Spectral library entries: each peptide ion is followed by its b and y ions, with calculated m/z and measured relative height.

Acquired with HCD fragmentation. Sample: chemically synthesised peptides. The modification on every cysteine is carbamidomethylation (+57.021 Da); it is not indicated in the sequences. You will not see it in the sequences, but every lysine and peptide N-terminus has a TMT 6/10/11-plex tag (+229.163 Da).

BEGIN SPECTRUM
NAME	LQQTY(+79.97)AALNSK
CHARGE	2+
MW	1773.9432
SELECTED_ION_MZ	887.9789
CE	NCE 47
343.25 → 100 "b1"
471.31 → 60 "b2"
376.28 → 44 "y1"
463.31 → 25 "y2"
599.37 → 23 "b3"
577.35 → 17 "y3"
700.42 → 17 "b4"
690.43 → 8 "y4"
761.47 → 5 "y5"
943.45 → 3 "b5"
832.51 → 2 "y6"
1014.49 → 2 "b6"
END SPECTRUM

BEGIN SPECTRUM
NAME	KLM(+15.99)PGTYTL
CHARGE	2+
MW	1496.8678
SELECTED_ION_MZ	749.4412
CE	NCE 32
633.37 → 100 "b7++"
551.84 → 92 "b6++"
683.89 → 87 "b8++"
651.33 → 50 "y6"
233.15 → 39 "y2"
847.55 → 35 "b3"
700.51 → 29 "b2"
501.31 → 26 "b5++"
1102.67 → 6 "b6"
396.21 → 5 "y3"
472.80 → 4 "b4++"
132.10 → 3 "y1"
1001.62 → 3 "b5"
798.37 → 2 "y7"
1265.73 → 2 "b7"
END SPECTRUM

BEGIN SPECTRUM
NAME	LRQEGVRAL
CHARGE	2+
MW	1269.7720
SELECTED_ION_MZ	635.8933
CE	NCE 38
534.83 → 100 "b7++"
515.33 → 62 "y5"
756.46 → 35 "b4"
570.35 → 28 "b8++"
772.43 → 20 "y7"
499.36 → 14 "b2"
912.55 → 12 "b6"
203.14 → 11 "y2"
644.37 → 11 "y6"
343.25 → 9 "b1"
464.77 → 8 "y8++"
359.24 → 7 "y3"
378.73 → 7 "b4++"
456.78 → 7 "b6++"
132.10 → 6 "y1"
407.24 → 4 "b5++"
813.48 → 4 "b5"
928.53 → 4 "y8"
END SPECTRUM